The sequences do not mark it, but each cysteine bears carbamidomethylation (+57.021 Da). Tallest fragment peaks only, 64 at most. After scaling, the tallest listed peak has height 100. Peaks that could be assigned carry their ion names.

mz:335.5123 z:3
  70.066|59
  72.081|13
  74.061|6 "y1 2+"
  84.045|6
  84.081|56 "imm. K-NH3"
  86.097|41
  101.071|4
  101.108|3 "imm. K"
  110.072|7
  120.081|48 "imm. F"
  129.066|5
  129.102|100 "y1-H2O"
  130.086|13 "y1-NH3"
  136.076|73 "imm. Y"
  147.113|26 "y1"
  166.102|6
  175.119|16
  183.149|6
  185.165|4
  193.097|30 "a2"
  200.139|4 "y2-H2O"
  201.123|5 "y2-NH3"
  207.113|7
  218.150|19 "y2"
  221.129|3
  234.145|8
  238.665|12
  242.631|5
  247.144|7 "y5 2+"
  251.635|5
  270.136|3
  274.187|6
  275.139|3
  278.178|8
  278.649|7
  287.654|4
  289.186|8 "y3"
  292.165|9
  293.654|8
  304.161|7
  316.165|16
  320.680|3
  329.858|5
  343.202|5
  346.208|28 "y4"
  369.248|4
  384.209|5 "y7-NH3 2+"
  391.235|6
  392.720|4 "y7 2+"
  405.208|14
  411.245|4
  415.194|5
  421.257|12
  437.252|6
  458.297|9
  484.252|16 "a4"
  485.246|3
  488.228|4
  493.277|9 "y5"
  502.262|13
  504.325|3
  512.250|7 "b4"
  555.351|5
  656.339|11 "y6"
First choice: GYKYFGAAK [very high, 99%]
Modified residues: none
Molecular formula: C49H69N11O12
Theoretical neutral mass: 1003.5127 Da
Mass error: +2.3 ppm
Intensity explained: 56%

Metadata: Species: Homo sapiens. The sample: strain: HEK293T; material: cells. The digest was prepared with trypsin. The fragmentation method was HCD.